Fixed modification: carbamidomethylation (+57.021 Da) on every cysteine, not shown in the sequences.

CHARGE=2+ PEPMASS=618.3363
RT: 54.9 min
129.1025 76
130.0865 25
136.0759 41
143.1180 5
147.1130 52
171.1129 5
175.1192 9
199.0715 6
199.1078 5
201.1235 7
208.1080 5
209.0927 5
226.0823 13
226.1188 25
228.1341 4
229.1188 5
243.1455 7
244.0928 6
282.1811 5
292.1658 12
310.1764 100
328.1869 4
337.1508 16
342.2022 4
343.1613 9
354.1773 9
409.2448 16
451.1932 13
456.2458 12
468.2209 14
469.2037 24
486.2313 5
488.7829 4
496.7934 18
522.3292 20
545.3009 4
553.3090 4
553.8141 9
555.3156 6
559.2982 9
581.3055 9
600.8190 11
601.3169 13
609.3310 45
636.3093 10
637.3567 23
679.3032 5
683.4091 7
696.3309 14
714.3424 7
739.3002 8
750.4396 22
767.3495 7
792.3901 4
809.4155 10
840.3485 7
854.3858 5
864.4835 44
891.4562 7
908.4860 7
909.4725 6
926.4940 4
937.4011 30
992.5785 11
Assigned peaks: {"y2": 310.1764, "y1-H2O": 129.1025, "y1": 147.1130, "parent-H2O^2": 609.3310, "y7": 864.4835, "imm. Y": 136.0759, "y1-NH3": 130.0865, "b4-NH3": 469.2037, "y5": 637.3567, "y6": 750.4396, "y4": 522.3292, "y8^2": 496.7934, "y3": 409.2448, "b4-H2O": 468.2209, "b6-H2O": 696.3309, "b2-H2O": 226.0823, "internal NIDL": 456.2458, "y2-H2O": 292.1658, "y8": 992.5785, "b7-H2O": 809.4155, "b5-H2O": 581.3055, "y9^2": 553.8141, "b3-H2O": 354.1773, "internal NID": 343.1613, "internal ID-CO": 201.1235, "b8-H2O": 908.4860, "b6": 714.3424, "internal NK": 243.1455, "b8-NH3": 909.4725, "b2": 244.0928, "b4": 486.2313, "internal ID": 229.1188, "internal DLV": 328.1869, "b8": 926.4940, "internal NI": 228.1341, "internal IDL": 342.2022, "y9-NH3^2": 545.3009}
Top candidate: ENKNIDLVYK
Confidence: high
Mods: none
Theoretical neutral mass: 1234.6558 Da
Precursor error: +1.9 ppm
Share of listed intensity explained: 75%
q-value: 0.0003
Protein: Cytoplasmic dynein 1 light intermediate chain 1 (DYNC1LI1, Q9Y6G9)
Precursor neutral mass: 1234.658 Da

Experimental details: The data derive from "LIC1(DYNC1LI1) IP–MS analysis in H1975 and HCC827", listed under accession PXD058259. Sample origin: Homo sapiens. Conditions of this sample: strain: NCI-H1975; material: cell lysate immunoprecipitate; extract: anti-V5 immunoprecipitation, in-gel digest. Cleavage enzyme: trypsin. Fragmentation method: HCD.